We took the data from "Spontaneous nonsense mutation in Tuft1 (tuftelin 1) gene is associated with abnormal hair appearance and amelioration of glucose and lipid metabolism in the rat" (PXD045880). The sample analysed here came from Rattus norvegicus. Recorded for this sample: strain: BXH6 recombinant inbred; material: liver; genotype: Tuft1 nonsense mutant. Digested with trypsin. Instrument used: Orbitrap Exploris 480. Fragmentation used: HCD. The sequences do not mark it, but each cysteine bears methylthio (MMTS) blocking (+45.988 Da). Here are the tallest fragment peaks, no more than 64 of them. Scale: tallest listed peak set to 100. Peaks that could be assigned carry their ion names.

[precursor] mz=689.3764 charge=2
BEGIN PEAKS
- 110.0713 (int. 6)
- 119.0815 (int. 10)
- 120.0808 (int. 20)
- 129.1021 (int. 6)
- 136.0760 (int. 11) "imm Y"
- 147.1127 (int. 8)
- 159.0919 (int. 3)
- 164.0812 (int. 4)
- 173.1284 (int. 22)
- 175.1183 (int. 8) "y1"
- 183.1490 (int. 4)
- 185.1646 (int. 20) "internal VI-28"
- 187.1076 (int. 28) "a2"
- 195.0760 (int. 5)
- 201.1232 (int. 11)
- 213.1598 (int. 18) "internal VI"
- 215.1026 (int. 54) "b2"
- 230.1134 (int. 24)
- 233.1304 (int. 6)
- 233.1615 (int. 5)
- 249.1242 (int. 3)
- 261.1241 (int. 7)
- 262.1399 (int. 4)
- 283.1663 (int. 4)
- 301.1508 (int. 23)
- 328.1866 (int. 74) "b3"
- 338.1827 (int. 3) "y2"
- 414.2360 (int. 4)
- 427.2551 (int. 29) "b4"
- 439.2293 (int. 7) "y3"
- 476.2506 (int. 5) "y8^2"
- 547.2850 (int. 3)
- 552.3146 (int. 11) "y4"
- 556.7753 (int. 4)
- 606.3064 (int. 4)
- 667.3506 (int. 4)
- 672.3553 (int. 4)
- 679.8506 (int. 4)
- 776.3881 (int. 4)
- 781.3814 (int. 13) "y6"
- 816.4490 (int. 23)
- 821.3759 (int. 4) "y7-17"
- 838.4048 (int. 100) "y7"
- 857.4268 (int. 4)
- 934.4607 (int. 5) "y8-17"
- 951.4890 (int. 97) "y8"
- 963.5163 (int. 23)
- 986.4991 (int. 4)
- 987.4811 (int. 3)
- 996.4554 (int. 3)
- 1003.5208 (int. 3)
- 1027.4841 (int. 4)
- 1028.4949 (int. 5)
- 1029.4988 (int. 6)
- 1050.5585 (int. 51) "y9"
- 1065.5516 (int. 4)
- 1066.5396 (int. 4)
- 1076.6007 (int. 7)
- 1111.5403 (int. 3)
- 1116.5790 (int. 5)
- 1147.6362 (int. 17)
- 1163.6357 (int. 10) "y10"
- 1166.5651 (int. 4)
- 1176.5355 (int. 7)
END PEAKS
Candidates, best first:
- DVIVIGNDITYR - very strong, 99%
Chemical formula: C61H100N16O20
Monoisotopic mass: 1376.7300 Da
Mass error: +6.0 ppm
Share of listed intensity explained: 62%
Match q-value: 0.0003
Species: Rattus norvegicus
Stretches of unproven order: D1-V2, N7-D8